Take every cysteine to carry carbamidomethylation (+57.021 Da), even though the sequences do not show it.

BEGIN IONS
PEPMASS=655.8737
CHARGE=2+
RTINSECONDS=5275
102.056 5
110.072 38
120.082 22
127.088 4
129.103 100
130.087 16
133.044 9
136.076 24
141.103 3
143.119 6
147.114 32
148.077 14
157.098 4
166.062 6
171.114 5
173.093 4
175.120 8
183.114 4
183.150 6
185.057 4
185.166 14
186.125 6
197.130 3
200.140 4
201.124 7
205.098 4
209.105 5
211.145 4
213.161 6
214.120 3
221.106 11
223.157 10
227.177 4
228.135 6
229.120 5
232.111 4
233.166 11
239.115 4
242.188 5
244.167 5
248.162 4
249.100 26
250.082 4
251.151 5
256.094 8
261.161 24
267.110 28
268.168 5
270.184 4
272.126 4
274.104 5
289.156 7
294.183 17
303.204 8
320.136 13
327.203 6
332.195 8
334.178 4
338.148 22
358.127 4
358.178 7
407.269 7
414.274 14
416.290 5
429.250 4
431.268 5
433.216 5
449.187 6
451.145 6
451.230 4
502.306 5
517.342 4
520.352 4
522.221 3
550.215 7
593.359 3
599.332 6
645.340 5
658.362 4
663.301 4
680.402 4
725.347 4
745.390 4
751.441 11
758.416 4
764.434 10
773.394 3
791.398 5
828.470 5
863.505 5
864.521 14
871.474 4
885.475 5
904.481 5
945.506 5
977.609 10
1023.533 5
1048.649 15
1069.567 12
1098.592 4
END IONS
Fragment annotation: y1 +K = 147.11 | y2 +F = 294.18 | y3 +I = 407.27 | y4 +I = 520.35 | y9 = 1069.57 | y10 2+ +K = 599.33 | b2 +LK = 242.19 | b7 = 791.40 | b8 +I = 904.48 | y1-H2O = 129.10 | y1-NH3 = 130.09 | b7-H2O = 773.39 | int GVI = 270.18 | int KDDY = 522.22 | F immonium = 120.08 | Y immonium = 136.08
Matches:
#1 LKDDYGVIIFK (0.99)
PTMs: none
Monoisotopic mass: 1309.7282 Da
Precursor mass error: +3.6 ppm
Backbone bonds with an ion: 6 of 10
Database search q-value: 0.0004
Protein match: Acylglycerone-phosphate reductase (AYR1, A0A1D8PJ12)
Residues: 45-55
Protein's organism: Candida albicans
Observed mass: 1309.733 Da
Residues the ladder does not order: D3-V7

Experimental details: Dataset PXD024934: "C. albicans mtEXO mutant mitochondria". The sample was taken from Candida albicans. Proteins were cut into peptides with trypsin. MS instrument: LTQ Orbitrap Elite | fragmentation: HCD.